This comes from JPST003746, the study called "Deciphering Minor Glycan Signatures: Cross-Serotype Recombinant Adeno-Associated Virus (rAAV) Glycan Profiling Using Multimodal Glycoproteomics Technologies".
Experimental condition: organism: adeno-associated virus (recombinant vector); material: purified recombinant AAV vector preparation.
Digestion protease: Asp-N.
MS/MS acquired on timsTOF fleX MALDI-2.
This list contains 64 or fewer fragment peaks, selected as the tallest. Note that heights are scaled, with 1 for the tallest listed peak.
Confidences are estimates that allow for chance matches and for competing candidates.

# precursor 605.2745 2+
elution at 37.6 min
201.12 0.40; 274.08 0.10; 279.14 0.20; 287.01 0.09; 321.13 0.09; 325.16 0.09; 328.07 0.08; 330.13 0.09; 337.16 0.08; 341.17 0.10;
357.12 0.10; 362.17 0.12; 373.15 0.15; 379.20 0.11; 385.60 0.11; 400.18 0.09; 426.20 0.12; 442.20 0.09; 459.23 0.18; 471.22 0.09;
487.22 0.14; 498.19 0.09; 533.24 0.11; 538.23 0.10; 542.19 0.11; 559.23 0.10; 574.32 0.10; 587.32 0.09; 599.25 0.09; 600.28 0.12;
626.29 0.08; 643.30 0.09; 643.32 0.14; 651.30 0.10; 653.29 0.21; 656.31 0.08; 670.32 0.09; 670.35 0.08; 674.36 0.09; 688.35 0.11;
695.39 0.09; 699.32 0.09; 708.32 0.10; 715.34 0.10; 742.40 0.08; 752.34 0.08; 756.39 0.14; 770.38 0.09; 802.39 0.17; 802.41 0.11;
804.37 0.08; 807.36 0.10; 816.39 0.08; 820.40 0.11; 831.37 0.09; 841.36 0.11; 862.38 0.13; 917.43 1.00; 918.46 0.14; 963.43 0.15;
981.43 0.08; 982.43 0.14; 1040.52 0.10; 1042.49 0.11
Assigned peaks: 917.43 y8-CH4SO, 963.43 b8, 862.38 b7, 559.23 b5, 715.34 b6, 587.32 y5-CH4SO, 981.43 y8
Proposed sequence: DIDNTRM(ox)TLD - probable, 90%
Mods: oxidation on M7
Theoretical neutral mass: 1208.5343 Da
Precursor mass error: +0.1 ppm
Intensity explained: 20%
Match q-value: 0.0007
Order not fixed by the main ion series: D1-I2, D3-T5, L9-D10